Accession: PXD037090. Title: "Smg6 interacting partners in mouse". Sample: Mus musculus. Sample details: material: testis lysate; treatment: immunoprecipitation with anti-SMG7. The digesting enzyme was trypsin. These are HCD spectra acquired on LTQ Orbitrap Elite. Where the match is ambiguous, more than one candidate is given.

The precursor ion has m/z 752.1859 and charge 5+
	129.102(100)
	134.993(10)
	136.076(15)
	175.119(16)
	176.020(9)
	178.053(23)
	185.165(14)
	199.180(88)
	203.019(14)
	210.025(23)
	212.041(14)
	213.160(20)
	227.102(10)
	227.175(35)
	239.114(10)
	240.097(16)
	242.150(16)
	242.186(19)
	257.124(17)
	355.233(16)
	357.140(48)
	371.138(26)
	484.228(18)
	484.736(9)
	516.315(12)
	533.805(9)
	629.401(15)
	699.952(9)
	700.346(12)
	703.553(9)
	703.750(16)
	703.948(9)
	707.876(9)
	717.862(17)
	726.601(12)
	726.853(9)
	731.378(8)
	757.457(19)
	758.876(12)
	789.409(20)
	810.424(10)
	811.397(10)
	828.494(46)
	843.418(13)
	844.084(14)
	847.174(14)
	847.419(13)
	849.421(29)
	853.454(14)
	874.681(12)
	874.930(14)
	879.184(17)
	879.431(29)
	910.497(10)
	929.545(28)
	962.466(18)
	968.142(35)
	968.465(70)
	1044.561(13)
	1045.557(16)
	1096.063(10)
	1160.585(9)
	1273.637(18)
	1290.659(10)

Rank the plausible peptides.
  LLQQMLKPGSDPEEGDEALKYYANHTAQIEIVR 99%

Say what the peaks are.
199.180: a2, 357.140: int. PGSD, 828.494: y7, 227.175: b2, 968.142: y26^3, 849.421: y22^3, 929.545: y8, 789.409: y13^2, 757.457: y6, 1273.637: y22^2, 355.233: b3, 175.119: y1, 629.401: y5, 136.076: immonium Y, 853.454: y14^2, 516.315: y4, 1096.063: y19^2, 1160.585: y20^2, 533.805: y9^2, 707.876: y12^2

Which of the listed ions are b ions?
b2 and b3.

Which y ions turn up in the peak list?
y1, y4, y5, y6, y7, y8, y9, y12, y13, y14, y19, y20, y22 and y26.